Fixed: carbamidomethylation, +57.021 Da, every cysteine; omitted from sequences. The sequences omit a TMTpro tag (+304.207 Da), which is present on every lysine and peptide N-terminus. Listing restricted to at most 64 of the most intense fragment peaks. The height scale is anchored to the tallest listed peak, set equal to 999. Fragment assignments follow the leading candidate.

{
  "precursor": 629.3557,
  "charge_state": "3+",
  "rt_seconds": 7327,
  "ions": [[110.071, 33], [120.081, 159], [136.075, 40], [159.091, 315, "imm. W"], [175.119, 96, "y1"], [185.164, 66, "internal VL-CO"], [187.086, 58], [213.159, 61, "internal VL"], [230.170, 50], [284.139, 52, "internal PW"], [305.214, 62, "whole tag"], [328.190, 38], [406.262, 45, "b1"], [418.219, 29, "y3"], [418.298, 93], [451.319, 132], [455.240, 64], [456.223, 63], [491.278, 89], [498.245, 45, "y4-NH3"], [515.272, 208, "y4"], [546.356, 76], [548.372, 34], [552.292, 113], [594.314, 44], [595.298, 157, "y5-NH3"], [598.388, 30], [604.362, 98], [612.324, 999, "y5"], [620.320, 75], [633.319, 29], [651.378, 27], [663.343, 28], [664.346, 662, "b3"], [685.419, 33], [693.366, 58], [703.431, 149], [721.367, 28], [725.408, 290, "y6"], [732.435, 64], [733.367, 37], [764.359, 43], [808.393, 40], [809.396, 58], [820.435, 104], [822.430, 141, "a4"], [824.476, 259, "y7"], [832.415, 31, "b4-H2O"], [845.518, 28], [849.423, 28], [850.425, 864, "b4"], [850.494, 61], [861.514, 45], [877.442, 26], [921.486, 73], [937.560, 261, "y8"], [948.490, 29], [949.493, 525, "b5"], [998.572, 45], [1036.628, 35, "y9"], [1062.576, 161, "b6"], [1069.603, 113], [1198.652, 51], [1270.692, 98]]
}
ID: TEEWVLVLPPWGR
Estimated probability: 99%
Could also be: none close
Mods: only the fixed ones
Calculated mass: 1885.0423 Da
Share of listed intensity explained: 67%
Bonds covered: 10 of 12
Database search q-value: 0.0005
Protein match: GDP-fucose protein O-fucosyltransferase 2 (Pofut2, Q8VHI3)
Taxon: Mus musculus
Observed mass: 1885.045 Da
Stretches of unproven order: W11-G12

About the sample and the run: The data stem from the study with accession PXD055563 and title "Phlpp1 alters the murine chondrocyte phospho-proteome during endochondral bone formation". The sample is from Mus musculus. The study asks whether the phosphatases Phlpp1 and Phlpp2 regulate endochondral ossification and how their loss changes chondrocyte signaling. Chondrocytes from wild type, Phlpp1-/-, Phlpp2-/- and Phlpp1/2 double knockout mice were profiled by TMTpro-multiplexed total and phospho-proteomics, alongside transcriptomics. Proteolysis: trypsin. MS instrument: Orbitrap Fusion Lumos.